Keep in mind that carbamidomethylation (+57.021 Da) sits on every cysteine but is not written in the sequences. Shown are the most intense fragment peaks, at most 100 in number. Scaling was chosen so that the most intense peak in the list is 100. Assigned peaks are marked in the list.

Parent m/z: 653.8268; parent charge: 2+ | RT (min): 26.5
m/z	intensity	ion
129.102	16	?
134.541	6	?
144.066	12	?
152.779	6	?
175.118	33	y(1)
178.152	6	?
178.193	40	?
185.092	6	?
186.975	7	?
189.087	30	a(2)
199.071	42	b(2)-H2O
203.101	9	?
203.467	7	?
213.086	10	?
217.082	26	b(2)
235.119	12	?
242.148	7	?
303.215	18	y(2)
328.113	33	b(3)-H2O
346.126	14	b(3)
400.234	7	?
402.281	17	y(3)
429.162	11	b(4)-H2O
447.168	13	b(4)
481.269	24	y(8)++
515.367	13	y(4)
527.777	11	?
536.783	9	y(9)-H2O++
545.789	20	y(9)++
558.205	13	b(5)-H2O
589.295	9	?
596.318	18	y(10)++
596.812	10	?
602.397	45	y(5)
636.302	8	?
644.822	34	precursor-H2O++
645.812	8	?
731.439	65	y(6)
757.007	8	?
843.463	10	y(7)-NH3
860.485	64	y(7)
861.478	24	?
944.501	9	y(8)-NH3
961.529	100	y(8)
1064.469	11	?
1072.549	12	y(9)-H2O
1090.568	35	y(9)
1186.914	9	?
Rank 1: N(+0.98)TETEESLVKR
Probability: 99%
Also possible: none in contention
Mods: deamidation on N1; Precursor error: -1.7 ppm; Explained intensity: 74%; Bond coverage: 10 of 10; From protein: Guanylate kinase (GUK1, Q16774); Protein positions: 138-148; Species: Homo sapiens; Measured neutral mass: 1305.639 Da; Order not fixed by the main ion series: none

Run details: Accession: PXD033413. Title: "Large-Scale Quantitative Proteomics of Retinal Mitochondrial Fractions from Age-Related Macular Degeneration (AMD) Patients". The biological material was derived from Homo sapiens. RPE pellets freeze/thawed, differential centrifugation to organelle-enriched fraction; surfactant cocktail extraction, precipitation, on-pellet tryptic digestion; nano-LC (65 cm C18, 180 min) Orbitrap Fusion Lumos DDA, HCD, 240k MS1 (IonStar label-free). Sample details: material: retinal pigment epithelium, organelle-enriched fraction; clinical group: early AMD (Minnesota Grading System stage 2). Protease: trypsin. Run on Orbitrap Fusion Lumos.